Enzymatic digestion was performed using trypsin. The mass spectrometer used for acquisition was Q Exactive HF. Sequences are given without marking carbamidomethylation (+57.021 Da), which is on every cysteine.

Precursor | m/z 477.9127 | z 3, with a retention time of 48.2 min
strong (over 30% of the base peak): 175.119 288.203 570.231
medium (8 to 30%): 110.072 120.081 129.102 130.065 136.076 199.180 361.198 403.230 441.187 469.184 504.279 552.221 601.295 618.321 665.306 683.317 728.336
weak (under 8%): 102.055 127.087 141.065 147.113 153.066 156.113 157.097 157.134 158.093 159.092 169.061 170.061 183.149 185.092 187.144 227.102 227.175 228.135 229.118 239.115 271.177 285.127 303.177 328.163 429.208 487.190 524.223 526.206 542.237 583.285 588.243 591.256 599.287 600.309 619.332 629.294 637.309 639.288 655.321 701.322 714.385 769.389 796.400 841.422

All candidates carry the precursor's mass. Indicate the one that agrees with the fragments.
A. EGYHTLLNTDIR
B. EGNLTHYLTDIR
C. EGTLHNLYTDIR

Best fit: A
Counting the matched b and y ions gives 8 for A, 4 for B and 4 for C.

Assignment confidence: 99%
Fragment annotation: 288.203 is y2, 570.231 is b5-H2O, 175.119 is y1, 618.321 is y5, 683.317 is b6-H2O, 110.072 is immonium H, 469.184 is b4-H2O, 601.295 is y5-NH3, 504.279 is y4, 199.180 is internal-LL-CO, 403.230 is y3, 136.076 is immonium Y, 600.309 is y5-H2O, 271.177 is y2-NH3, 714.385 is y6-NH3, 158.093 is y1-NH3, 796.400 is b7-H2O, 102.055 is a1, 588.243 is b5, 227.175 is internal-LL, 228.135 is internal-LN, 701.322 is b6, 169.061 is b2-H2O, 239.115 is internal-HT, 487.190 is b4, 229.118 is internal-DI